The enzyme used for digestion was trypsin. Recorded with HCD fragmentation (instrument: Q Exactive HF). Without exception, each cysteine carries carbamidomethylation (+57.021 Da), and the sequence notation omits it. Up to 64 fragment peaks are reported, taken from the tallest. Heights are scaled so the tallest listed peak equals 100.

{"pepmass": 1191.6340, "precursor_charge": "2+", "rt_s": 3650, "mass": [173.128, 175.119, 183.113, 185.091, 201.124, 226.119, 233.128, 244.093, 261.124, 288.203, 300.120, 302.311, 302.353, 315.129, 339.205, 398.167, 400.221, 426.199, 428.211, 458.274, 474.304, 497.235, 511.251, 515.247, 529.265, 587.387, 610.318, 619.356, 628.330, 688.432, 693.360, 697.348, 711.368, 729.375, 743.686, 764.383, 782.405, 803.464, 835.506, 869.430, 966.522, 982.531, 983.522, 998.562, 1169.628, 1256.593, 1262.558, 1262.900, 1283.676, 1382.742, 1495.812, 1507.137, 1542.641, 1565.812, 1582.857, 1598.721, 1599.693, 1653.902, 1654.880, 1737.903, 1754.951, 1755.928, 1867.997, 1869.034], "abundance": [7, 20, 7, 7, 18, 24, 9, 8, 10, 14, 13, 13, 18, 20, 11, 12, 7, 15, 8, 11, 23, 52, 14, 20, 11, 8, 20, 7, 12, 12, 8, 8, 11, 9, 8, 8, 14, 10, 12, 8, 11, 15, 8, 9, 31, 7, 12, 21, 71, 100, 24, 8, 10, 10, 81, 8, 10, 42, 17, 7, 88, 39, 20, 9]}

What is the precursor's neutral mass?
Neutral mass: 2381.253 Da; formula: (m/z − 1.00728) × 2.

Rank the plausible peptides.
TVAGDAITASIVNGNYFTLSVLR
Confidence in the match: near certain, 99%

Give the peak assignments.
173.128 -> a2 | 175.119 -> y1 | 183.113 -> b2-H2O | 201.124 -> b2 | 244.093 -> int. AGD | 288.203 -> y2 | 315.129 -> int. AGDA | 426.199 -> b5-H2O | 474.304 -> y4 | 497.235 -> b6-H2O | 515.247 -> b6 | 587.387 -> y5 | 610.318 -> b7-H2O | 628.330 -> b7 | 688.432 -> y6 | 711.368 -> b8-H2O | 729.375 -> b8 | 782.405 -> b9-H2O | 835.506 -> y7 | 869.430 -> b10-H2O | 982.531 -> b11-H2O | 998.562 -> y8 | 1169.628 -> y10 | 1283.676 -> y11 | 1382.742 -> y12 | 1495.812 -> y13 | 1565.812 -> y14-NH3 | 1582.857 -> y14 | 1653.902 -> y15 | 1737.903 -> y16-NH3 | 1754.951 -> y16

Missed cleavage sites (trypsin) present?
Missed cleavages: none.

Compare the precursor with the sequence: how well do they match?
Taking 1191.6368 as the calculated m/z, the error equals -2.4 ppm.

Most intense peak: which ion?
The ion at m/z 1382.742 is y12, corresponding to the last 12 residues (VNGNYFTLSVLR), charge 1+.